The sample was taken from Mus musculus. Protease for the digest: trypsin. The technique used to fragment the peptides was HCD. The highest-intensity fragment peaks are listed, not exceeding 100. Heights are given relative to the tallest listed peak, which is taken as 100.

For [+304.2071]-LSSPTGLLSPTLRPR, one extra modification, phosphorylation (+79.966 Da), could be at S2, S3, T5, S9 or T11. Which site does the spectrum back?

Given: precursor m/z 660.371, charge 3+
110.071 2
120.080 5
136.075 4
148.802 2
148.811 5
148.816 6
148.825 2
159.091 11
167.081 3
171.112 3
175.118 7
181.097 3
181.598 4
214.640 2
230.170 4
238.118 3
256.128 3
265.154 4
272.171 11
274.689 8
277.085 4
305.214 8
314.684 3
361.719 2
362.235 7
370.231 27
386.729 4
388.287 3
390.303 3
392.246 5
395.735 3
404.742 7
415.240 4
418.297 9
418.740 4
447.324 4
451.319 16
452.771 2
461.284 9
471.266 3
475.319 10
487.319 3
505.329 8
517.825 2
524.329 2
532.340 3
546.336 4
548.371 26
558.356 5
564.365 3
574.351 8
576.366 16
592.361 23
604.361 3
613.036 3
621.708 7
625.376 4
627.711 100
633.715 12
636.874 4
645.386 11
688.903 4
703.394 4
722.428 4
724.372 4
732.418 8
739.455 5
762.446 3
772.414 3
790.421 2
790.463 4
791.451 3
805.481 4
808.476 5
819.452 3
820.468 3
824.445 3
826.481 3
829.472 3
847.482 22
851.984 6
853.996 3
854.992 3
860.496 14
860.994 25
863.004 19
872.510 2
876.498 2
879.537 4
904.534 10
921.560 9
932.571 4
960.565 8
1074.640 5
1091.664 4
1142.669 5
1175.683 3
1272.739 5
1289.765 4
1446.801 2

The modification sits at S9, so the peptide is [+304.2071]-LSSPTGLLS[+79.9663]PTLRPR. Checked against y6++ at 370.231 and y6 at 739.455: S9 fits, no fit for T11. A modification at S9 accounts for b5 at 790.463, b6 at 847.482 and b7 at 960.565, whereas one at T5 does not. S9 fits b3 at 592.361, b6 at 847.482 and b7 at 960.565; the alternative, S3, fails to.

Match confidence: high, 99%
Labelled peaks:
mz,ion
627.711,prec-H3PO4+++
370.231,y6++
592.361,b3
847.482,b6
645.386,y12-H3PO4++
272.171,y2
418.297,b1
921.560,y8-H3PO4
461.284,y8-H3PO4++
732.418,y14-H3PO4++
305.214,whole tag
960.565,b7
505.329,b2
574.351,b3-H2O
175.118,y1
404.742,y7-H3PO4++
739.455,y6
808.476,y7-H3PO4
1142.669,b9-H3PO4
546.336,y10-H3PO4++
790.463,b5
688.903,y13-H3PO4++
1091.664,y10-H3PO4
805.481,b13-H3PO4++
625.376,y5-NH3
1289.765,y12-H3PO4
932.571,a7
722.428,y6-NH3
238.118,internal PTG-H2O
487.319,b2-H2O
390.303,a1
564.365,a3
829.472,b6-H2O
171.112,internal GL
256.128,internal PTG
214.640,y3++
517.825,y9-H3PO4++
361.719,y6-NH3++
524.329,y4-NH3